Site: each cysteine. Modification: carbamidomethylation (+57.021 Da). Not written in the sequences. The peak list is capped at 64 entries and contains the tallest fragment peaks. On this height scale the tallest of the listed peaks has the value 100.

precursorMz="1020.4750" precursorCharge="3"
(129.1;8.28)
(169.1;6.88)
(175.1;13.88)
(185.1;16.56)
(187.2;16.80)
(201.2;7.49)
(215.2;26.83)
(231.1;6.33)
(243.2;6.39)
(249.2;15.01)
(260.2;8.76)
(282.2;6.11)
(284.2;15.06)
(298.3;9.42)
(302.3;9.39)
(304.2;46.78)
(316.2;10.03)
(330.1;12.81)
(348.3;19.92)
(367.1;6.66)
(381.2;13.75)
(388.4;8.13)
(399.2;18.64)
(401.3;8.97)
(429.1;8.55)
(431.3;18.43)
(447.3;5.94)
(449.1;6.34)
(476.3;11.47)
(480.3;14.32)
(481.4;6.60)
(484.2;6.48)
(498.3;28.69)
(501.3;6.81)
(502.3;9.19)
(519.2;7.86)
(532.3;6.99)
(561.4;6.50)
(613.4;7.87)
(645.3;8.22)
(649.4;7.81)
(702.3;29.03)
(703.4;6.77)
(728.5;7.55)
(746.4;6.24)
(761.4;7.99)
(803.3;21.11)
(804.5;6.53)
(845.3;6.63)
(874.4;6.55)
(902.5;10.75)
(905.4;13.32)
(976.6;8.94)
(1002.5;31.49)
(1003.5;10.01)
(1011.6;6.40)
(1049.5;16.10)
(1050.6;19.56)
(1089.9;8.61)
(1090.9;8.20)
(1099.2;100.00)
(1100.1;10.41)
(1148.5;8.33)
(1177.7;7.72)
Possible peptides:
1) TLTTVM[Oxidation]TVPPSTDYEDDKFVTPEGDER (prob. 99%)
Backbone bonds with an ion: 13 of 26; Protein: Putative DNA-directed RNA polymerase beta subunit 5 (SPN3US_0241, G5DEY4); Neutral mass: 3058.403 Da
Fragment ions:
(129.1;8.28) = ?
(169.1;6.88) = ?
(175.1;13.88) = y(1)
(185.1;16.56) = ?
(187.2;16.80) = a(2)
(201.2;7.49) = ?
(215.2;26.83) = b(2)
(231.1;6.33) = ?
(243.2;6.39) = ?
(249.2;15.01) = ?
(260.2;8.76) = ?
(282.2;6.11) = ?
(284.2;15.06) = ?
(298.3;9.42) = b(3)-H2O
(302.3;9.39) = ?
(304.2;46.78) = y(2)
(316.2;10.03) = b(3)
(330.1;12.81) = ?
(348.3;19.92) = ?
(367.1;6.66) = ?
(381.2;13.75) = ?
(388.4;8.13) = ?
(399.2;18.64) = b(4)-H2O
(401.3;8.97) = ?
(429.1;8.55) = ?
(431.3;18.43) = ?
(447.3;5.94) = ?
(449.1;6.34) = ?
(476.3;11.47) = y(4)
(480.3;14.32) = ?
(481.4;6.60) = ?
(484.2;6.48) = ?
(498.3;28.69) = b(5)-H2O
(501.3;6.81) = ?
(502.3;9.19) = ?
(519.2;7.86) = ?
(532.3;6.99) = ?
(561.4;6.50) = ?
(613.4;7.87) = ?
(645.3;8.22) = b(6)-H2O
(649.4;7.81) = ?
(702.3;29.03) = y(6)
(703.4;6.77) = y(6) isotope
(728.5;7.55) = ?
(746.4;6.24) = b(7)-H2O
(761.4;7.99) = ?
(803.3;21.11) = y(7)
(804.5;6.53) = y(7) isotope
(845.3;6.63) = ?
(874.4;6.55) = ?
(902.5;10.75) = y(8)
(905.4;13.32) = ?
(976.6;8.94) = ?
(1002.5;31.49) = ?
(1003.5;10.01) = ?
(1011.6;6.40) = ?
(1049.5;16.10) = y(9)
(1050.6;19.56) = y(18)++
(1089.9;8.61) = ?
(1090.9;8.20) = ?
(1099.2;100.00) = y(19)++
(1100.1;10.41) = ?
(1148.5;8.33) = y(20)++
(1177.7;7.72) = y(10)

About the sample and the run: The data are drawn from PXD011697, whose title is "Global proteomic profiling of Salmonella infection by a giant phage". Species: Salmonella phage SPN3US. The sample: material: cells; medium: M9CA medium with glucose. enzyme=trypsin. The instrument was Orbitrap Fusion Lumos. Fragments were measured at unit resolution, so match them within 0.5 m/z.